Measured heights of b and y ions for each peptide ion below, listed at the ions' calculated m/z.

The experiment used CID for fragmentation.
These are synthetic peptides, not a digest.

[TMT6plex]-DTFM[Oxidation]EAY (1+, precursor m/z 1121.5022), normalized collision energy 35
[
345.20:17 b1
446.24:23 b2
593.31:53 b3
676.26:56 y5
740.35:21 b4
777.31:20 y6
869.39:79 b5
940.43:100 b6
]

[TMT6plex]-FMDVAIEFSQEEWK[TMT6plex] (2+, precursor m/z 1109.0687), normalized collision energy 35
[
376.28:11 y1
377.24:9 b1
508.28:9 b2
562.36:26 y2
623.31:100 b3
691.40:17 y3
722.37:35 b4
793.41:59 b5
820.44:11 y4
906.50:45 b6
920.95:1 y13++
948.50:10 y5
1035.54:80 b7
1182.60:60 y7
1269.64:7 b9
1311.64:49 y8
1397.70:4 b10
1424.73:29 y9
1495.76:36 y10
1526.74:11 b11
1594.83:43 y11
1655.78:15 b12
1709.86:9 y12
1840.90:8 y13
1841.86:11 b13
]

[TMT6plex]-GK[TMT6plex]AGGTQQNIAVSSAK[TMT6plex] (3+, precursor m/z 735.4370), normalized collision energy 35
[
376.28:6 y1
447.31:8 y2
465.79:2 b6++
529.82:7 b7++
534.34:14 y3
593.85:14 b8++
621.38:45 y4
644.45:1 b2
650.87:100 b9++
707.41:75 b10++
715.49:2 b3
720.45:27 y5
742.93:41 b11++
772.51:1 b4
791.48:43 y6
792.47:55 b12++
829.53:1 b5
835.98:16 b13++
879.50:4 b14++
904.57:7 y7
915.02:3 b15++
930.58:1 b6
1018.61:5 y8
1058.64:3 b7
1146.67:1 y9
1186.69:1 b8
]

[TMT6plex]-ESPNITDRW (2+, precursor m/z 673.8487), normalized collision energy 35
[
205.10:1 y1
359.21:29 b1
361.20:70 y2
446.24:28 b2
451.23:1 y7++
476.23:4 y3
543.30:4 b3
571.80:46 b8++
577.27:8 y4
657.34:27 b4
690.36:4 y5
770.42:35 b5
804.40:3 y6
871.47:14 b6
901.45:29 y7
986.50:100 b7
988.48:51 y8
]

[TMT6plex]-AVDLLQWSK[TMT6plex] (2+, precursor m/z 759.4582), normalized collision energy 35
[
301.21:16 b1
376.28:13 y1
400.28:12 b2
463.31:29 y2
515.30:100 b3
628.39:33 b4
649.39:44 y3
741.47:38 b5
777.45:28 y4
869.53:41 b6
890.53:30 y5
1003.61:80 y6
1055.61:14 b7
1118.64:24 y7
1142.64:8 b8
1217.71:15 y8
]

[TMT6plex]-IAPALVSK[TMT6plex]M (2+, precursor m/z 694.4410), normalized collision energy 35
[
343.25:41 b1
414.29:53 b2
507.32:7 y2
511.34:2 b3
523.32:2 y8++
582.38:12 b4
594.35:25 y3
619.92:22 b8++
695.47:1 b5
794.53:12 b6
806.50:9 y5
877.54:5 y6
881.57:4 b7
974.59:100 y7
1045.63:53 y8
]

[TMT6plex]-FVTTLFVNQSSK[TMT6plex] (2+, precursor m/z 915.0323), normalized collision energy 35
[
376.28:13 y1
377.24:30 b1
463.31:14 y2
476.31:30 b2
550.34:23 y3
577.35:22 b3
677.38:3 y10++
678.40:50 b4
791.49:60 b5
792.44:87 y5
891.51:49 y6
938.55:48 b6
1037.62:46 b7
1038.58:100 y7
1151.67:47 b8
1252.71:29 y9
1279.72:14 b9
1353.76:51 y10
1366.76:7 b10
1452.83:27 y11
1453.79:18 b11
]

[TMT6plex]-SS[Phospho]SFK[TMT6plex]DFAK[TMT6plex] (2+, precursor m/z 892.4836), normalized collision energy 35
[
317.20:3 b1
376.28:18 y1
447.31:6 y2
484.20:2 b2
533.84:4 y5++
538.28:2 b5++
594.38:100 y3
595.80:19 b6++
607.37:3 y6++
650.89:13 y7++
669.33:1 b7++
704.85:35 b8++
709.41:17 y4
718.30:4 b4
734.39:5 y8++
1066.67:8 y5
1075.56:9 b5
1190.59:46 b6
1213.73:9 y6
1300.77:23 y7
1337.65:3 b7
1408.69:7 b8
]

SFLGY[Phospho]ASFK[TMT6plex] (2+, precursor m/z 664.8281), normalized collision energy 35
[
235.11:16 b2
348.19:14 b3
376.28:72 y1
405.21:7 b4
491.24:22 y6++
523.34:48 y2
547.78:100 y7++
610.38:65 y3
621.31:10 y8++
648.24:44 b5
681.41:70 y4
719.28:31 b6
806.31:20 b7
924.44:23 y5
953.38:16 b8
981.46:75 y6
1094.55:5 y7
]